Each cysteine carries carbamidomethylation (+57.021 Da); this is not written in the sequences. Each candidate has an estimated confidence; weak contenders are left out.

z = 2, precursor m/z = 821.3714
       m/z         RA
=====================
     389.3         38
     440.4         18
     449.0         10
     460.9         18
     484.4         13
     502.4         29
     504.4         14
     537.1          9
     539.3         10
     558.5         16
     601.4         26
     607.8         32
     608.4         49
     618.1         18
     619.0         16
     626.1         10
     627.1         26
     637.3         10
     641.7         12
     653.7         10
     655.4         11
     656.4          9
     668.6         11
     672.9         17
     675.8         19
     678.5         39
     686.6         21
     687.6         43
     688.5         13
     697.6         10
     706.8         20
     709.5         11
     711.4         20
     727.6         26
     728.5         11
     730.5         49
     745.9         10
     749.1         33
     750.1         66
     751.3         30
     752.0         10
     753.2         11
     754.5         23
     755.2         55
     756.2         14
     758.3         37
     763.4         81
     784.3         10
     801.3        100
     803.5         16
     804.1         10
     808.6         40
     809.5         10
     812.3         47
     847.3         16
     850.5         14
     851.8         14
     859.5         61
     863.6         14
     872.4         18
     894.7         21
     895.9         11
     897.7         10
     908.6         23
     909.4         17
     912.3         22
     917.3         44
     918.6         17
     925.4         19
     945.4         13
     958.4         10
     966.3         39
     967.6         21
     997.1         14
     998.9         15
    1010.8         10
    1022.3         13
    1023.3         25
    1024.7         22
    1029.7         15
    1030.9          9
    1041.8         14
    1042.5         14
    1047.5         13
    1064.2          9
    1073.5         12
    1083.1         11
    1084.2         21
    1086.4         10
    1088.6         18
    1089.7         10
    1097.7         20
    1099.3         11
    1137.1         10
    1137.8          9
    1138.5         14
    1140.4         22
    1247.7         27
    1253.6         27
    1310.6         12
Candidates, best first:
#1 AVT[+79.9663]SDTDAAEVIGNAK [0.65]
#2 AVTS[+79.9663]DTDAAEVIGNAK [0.30]
The site of the modification is ambiguous.
Neutral mass: 1640.728 Da
Marked peaks (first sequence): 389.3: y4, 502.4: y5, 601.4: y6, 730.5: y7, 1088.6: y11, 912.3: b9, 1140.4: b11, 1253.6: b12, 1310.6: b13, 687.6: y14-98^2+, 637.3: b6-18, 1042.5: b11-98, 812.3: parent-18^2+, 1089.7: y11 13C

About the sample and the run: Conditions of this sample: organism: Chlamydomonas reinhardtii; material: cells; genotype: wild type; medium: photoautotrophic, nitrogen-deficient, air with 5% CO2. Proteins were digested with trypsin. Mass spectrometer used: LTQ Orbitrap. Fragment masses are of low resolution, good to about 0.5 m/z.